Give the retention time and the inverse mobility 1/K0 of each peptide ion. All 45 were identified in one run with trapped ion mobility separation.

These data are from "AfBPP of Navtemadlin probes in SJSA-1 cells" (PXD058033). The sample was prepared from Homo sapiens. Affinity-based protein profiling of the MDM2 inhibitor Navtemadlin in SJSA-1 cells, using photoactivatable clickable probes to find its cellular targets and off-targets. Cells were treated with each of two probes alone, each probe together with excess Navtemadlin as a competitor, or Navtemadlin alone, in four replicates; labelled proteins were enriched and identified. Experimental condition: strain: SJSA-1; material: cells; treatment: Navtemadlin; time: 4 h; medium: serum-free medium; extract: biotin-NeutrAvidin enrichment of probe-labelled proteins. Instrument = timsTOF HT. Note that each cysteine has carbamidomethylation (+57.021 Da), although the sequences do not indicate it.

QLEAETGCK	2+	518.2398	3.4	0.858
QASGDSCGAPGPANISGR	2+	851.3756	5.6	1.074
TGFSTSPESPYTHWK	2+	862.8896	9.4	1.129
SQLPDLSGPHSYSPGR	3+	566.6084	8.5	0.906
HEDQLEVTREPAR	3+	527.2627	4.8	0.864
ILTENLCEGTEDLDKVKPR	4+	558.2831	11.4	0.871
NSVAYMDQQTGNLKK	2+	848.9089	6.6	1.128
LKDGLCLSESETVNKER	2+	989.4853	7.6	1.192
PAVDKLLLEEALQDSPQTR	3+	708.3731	15.9	0.926
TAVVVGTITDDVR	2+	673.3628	19.6	0.987
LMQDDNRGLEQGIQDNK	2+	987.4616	7.3	1.180
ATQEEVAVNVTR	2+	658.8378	6.9	0.974
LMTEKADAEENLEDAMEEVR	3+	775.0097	14.3	0.948
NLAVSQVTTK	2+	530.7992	6.8	0.896
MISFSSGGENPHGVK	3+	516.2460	7.8	0.878
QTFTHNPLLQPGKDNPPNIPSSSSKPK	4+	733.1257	9.2	1.027
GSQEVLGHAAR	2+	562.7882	4.2	0.934
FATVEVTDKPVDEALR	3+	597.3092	11.5	0.862
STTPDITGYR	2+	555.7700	7.4	0.893
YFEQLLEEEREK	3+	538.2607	11.9	0.862
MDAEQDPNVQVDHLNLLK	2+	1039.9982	13.2	1.232
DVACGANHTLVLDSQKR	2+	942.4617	7.0	1.167
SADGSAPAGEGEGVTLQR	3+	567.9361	6.7	0.887
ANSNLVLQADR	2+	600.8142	7.6	0.930
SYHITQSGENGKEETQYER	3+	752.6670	4.9	0.967
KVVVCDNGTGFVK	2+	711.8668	7.5	1.019
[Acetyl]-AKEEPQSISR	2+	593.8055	4.4	0.906
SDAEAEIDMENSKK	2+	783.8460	5.5	1.097
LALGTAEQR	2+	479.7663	6.2	0.903
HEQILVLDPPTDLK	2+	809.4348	14.1	1.116
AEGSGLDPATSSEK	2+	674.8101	4.7	0.955
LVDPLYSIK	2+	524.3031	13.9	0.907
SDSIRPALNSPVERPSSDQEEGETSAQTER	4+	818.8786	7.6	0.931
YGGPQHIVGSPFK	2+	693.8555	8.3	1.018
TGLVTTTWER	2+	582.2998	9.5	0.923
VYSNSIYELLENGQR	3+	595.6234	16.6	0.899
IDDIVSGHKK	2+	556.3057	3.9	0.898
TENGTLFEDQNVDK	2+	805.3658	8.6	1.050
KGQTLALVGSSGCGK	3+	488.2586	7.0	0.859
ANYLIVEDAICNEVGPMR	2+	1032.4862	18.1	1.223
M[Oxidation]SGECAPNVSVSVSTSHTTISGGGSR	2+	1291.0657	7.9	1.275
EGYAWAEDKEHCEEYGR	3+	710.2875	7.1	0.968
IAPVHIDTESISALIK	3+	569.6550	17.1	0.882
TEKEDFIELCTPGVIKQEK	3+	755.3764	11.8	1.035
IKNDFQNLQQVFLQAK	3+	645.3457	16.6	0.875